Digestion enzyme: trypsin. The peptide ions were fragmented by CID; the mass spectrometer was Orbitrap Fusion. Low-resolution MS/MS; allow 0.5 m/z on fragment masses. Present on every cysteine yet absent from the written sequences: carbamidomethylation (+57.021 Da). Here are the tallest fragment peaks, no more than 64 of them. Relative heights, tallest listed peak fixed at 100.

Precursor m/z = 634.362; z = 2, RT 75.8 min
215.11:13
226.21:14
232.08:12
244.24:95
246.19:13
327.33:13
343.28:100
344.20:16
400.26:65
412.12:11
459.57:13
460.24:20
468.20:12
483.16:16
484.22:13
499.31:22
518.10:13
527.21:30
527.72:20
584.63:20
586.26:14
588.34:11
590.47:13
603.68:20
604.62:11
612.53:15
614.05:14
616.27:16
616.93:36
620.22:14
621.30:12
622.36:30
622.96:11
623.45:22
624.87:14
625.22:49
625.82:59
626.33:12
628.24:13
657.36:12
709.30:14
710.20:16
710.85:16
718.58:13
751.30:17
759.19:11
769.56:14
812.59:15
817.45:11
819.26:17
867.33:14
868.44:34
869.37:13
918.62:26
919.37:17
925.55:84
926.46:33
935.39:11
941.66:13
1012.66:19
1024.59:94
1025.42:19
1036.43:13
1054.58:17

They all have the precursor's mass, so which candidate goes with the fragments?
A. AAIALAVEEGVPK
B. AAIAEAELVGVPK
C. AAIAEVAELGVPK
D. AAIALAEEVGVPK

Result: B, AAIAEAELVGVPK. b and y ion matches: 9 for A, 14 for B, 11 for C and 12 for D.

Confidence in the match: 99%
Labelled peaks: y2-18 at 226.21, y2 at 244.24, b4 at 327.33, y3 at 343.28, y4 at 400.26, y5 at 499.31, b6 at 527.21, y6 at 612.53, prec-18^2 at 625.82, b8 at 769.56, y8 at 812.59, b9 at 868.44, b9+i at 869.37, b10 at 925.55, b10+i at 926.46, y9 at 941.66, y10 at 1012.66, b11 at 1024.59, b11+i at 1025.42